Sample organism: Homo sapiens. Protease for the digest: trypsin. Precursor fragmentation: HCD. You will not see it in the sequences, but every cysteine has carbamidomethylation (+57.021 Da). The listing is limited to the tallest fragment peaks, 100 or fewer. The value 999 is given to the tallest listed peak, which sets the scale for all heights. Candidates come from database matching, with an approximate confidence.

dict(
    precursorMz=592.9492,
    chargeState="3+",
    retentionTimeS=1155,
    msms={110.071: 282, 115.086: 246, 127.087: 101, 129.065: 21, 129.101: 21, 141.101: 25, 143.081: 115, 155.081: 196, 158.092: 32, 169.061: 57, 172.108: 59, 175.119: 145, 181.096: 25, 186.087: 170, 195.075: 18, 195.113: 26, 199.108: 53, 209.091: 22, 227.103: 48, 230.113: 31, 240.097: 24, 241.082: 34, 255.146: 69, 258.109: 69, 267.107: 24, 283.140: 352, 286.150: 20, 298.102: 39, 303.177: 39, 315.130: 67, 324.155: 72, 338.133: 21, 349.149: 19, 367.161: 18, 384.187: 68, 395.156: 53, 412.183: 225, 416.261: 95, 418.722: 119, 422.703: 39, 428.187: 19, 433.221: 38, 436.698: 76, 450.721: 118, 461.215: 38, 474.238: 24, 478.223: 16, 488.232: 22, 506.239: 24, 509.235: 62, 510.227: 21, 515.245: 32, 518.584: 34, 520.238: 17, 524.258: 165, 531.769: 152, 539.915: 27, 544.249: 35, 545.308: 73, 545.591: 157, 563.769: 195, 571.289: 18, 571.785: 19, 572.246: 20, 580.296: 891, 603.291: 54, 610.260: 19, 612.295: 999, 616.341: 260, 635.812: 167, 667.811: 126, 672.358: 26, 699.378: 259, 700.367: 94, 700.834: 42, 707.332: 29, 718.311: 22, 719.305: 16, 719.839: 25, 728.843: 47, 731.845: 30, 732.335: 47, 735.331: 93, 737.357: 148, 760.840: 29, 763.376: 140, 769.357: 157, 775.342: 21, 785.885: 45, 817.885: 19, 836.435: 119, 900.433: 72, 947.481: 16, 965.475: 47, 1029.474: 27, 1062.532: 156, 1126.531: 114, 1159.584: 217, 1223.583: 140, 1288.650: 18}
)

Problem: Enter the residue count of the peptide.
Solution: The peptide has 16 residues.

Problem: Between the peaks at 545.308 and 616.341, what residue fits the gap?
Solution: The spacing of 71.033 matches alanine (A), whose residue mass is 71.037.

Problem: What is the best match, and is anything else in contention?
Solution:
  AAPGQEPPEHM(ox)AELQR: 99%

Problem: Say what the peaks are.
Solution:
immonium H	110.07
a2	115.09
b2	143.08
y1-NH3	158.09
y1	175.12
internal PGQ	283.14
y2-NH3	286.15
y2	303.18
internal GQE	315.13
internal EPP	324.16
internal PGQE	412.18
y3	416.26
y7-CH4SO^2	418.72
y7^2	450.72
internal PPEH	461.22
y8-H2O^2	506.24
internal PGQEP	509.24
y8^2	515.25
y9-CH4SO^2	531.77
y4	545.31
y14^3	545.59
y9^2	563.77
b11-H2O^2	572.25
y10-CH4SO^2	580.30
y10-H2O^2	603.29
y10^2	612.30
y5	616.34
y11-H2O^2	667.81
y6-CH4SO	699.38
y12-H2O^2	731.85
y12-NH3^2	732.34
y13-CH4SO^2	737.36
y13-NH3^2	760.84
y6	763.38
y13^2	769.36
y14-CH4SO^2	785.89
y14^2	817.89
y7-CH4SO	836.44
y7	900.43
y8-CH4SO	965.48
y8	1029.47
y9-CH4SO	1062.53
y9	1126.53
y10-CH4SO	1159.58
y10	1223.58